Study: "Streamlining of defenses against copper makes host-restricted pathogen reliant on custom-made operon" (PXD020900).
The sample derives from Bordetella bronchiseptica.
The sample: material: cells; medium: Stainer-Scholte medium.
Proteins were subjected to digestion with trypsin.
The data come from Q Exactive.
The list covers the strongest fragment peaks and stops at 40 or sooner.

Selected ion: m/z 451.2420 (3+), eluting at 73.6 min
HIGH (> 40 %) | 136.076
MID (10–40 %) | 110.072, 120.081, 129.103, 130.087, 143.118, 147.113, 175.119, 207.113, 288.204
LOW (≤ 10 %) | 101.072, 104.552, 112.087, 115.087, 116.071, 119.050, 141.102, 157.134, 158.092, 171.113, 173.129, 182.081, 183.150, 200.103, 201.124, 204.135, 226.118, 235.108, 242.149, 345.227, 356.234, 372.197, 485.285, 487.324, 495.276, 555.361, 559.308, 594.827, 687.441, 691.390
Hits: {"YAQYDRPIVAR": "99%"}
Chemical formula: C61H94N18O17
Calculated mass: 1350.7044 Da
Bonds covered: 7 of 10
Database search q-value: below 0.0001
Species: Bordetella bronchiseptica
Measured neutral mass: 1350.704 Da
Explained peaks:
* 136.08 = imm(Y)
* 175.12 = y_1
* 207.11 = a_2
* 143.12 = internal VA-CO
* 594.83 = y_10^2+
* 101.07 = imm(Q)
* 555.36 = y_5
* 356.23 = y_6^2+
* 112.09 = imm(R-NH3)
* 158.09 = y_1-NH3
* 171.11 = internal VA
* 559.31 = y_9^2+
* 235.11 = b_2
* 345.23 = y_3
* 200.10 = internal AQ
* 495.28 = y_8^2+